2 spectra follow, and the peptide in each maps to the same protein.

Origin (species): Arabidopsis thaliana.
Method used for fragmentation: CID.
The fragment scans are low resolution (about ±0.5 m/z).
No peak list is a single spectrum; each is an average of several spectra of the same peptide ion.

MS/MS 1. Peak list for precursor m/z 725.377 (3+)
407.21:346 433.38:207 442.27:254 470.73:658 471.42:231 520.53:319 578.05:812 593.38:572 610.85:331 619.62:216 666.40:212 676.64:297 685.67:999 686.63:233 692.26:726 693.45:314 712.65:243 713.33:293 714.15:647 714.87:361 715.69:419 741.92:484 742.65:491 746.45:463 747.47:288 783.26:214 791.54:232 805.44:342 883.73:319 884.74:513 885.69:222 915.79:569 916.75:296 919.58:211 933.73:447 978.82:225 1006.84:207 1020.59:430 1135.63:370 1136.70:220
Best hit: (+304.21)-QVVDHGVDTNLVADMTR
Reliability: 99%
Lower-ranked matches: none
Annotated peaks: 407.21 [y3], 433.38 [b1], 442.27 [b5²⁺], 470.73 [b6²⁺], 520.53 [b7²⁺], 578.05 [b8²⁺], 593.38 [y5], 619.62 [b9-H2O²⁺], 676.64 [b10-H2O²⁺], 685.67 [b10²⁺], 692.26 [y6], 693.45 [y6 13C], 714.87 [y13²⁺], 741.92 [b11²⁺], 746.45 [b4], 747.47 [b4 13C], 791.54 [b12²⁺], 805.44 [y7], 884.74 [b14²⁺], 919.58 [y8], 1020.59 [y9], 1135.63 [y10], 1136.70 [y10 13C]

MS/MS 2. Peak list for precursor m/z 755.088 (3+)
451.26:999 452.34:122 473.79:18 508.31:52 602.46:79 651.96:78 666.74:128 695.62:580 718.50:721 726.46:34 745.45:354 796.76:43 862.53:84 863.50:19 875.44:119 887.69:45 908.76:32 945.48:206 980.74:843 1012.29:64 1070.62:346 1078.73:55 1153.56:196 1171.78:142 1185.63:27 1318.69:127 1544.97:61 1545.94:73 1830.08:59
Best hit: (+304.21)-AILEEPITFAEMYK(+304.21)
Reliability: 99%
Lower-ranked matches: none
Annotated peaks: 451.26 [y1], 452.34 [y1 13C], 602.46 [b3], 695.62 [b10²⁺], 745.45 [y3], 945.48 [y5], 1070.62 [b7], 1153.56 [b8-H2O], 1171.78 [b8], 1318.69 [b9]

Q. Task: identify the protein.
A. Naringenin,2-oxoglutarate 3-dioxygenase (F3H, Q9S818).

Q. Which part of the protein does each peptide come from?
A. QVVDHGVDTNLVADMTR (71-87), AILEEPITFAEMYK (311-324).

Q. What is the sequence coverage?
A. Out of 358 residues, 31; that is 9%.